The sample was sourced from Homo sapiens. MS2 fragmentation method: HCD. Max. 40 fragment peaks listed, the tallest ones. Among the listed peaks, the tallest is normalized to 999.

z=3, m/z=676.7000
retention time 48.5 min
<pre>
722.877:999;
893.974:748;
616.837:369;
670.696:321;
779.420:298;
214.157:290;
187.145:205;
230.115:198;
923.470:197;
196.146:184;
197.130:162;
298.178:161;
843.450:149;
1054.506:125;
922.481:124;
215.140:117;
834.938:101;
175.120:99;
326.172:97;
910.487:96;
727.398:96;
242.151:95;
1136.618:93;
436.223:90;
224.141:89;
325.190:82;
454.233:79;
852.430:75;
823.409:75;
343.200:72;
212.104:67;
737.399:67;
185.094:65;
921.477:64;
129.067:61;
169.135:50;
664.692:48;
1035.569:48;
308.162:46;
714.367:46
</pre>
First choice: QITQLPN(+0.98)TTFRPMPNLR
Probability correct: 0.90
Modifications: deamidation on N7
Molecular formula: C89H146N26O26S
Share of listed intensity explained: 74%
Protein match: Leucine-rich repeat transmembrane neuronal protein 1 (LRRTM1, Q86UE6)
Position in protein: 124-140
Organism: Homo sapiens
Observed mass: 2027.078 Da
Order taken from the database: Q1-I2, P6-N7, T8-R11, P12-L16
Labelled peaks: y1 175.120, int(IT-CO) 187.145, int(IT-H2O) 197.130, int(PN) 212.104, a2 214.157, int(IT) 215.140, b2-H2O 224.141, int(TQ) 230.115, b2 242.151, b3-H2O 325.190, b3-NH3 326.172, b3 343.200, b4-NH3 454.233, y10²⁺ 616.837, parent-H2O³⁺ 670.696, y12-NH3²⁺ 714.367, y12²⁺ 722.877, y6 727.398, y13²⁺ 779.420, y14-NH3²⁺ 834.938, y14²⁺ 843.450, y15²⁺ 893.974